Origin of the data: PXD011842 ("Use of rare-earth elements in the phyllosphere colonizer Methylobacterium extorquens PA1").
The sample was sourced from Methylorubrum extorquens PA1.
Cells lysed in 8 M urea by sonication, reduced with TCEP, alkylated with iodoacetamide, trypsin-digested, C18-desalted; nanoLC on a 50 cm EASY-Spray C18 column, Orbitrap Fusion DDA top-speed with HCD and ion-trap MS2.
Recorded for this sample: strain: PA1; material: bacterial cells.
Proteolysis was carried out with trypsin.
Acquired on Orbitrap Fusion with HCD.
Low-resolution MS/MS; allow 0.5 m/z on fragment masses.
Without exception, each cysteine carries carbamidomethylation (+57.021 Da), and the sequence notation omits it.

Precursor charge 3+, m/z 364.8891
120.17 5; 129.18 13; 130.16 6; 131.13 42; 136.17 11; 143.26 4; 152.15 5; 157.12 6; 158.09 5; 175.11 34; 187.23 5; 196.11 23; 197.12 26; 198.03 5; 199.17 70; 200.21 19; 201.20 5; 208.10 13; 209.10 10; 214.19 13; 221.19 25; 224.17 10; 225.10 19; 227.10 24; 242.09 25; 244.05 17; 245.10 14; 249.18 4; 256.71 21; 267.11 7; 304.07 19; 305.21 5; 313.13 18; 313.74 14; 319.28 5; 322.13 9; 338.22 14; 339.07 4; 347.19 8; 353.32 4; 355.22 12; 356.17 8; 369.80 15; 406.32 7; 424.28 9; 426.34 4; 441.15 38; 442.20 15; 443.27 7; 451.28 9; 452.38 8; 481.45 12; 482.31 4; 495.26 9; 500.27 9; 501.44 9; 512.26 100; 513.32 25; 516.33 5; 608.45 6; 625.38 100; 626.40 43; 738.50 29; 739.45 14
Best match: LQLILAHER, 0.99
Modifications: none | Chemical formula: C49H85N15O13 | Calculated mass: 1091.6451 Da | Error: +0.3 ppm | Share of listed intensity explained: 56% | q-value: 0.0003 | Protein: Cell division topological specificity factor (minE, A9W265) | Precursor neutral mass: 1091.645 Da
Peak labels: 175.11 -> y1 | 304.07 -> y2 | 441.15 -> y3 | 221.19 -> y3++ | 512.26 -> y4 | 256.71 -> y4++ | 625.38 -> y5 | 313.13 -> y5++ | 738.50 -> y6 | 369.80 -> y6++ | 426.34 -> y7++ | 242.09 -> b2 | 355.22 -> b3 | 157.12 -> y1-H2O | 424.28 -> y3-NH3 | 224.17 -> b2-H2O | 225.10 -> b2-NH3 | 338.22 -> b3-NH3 | 214.19 -> a2 | 442.20 -> y3 M+1 | 513.32 -> y4 M+1 | 626.40 -> y5 M+1 | 739.45 -> y6 M+1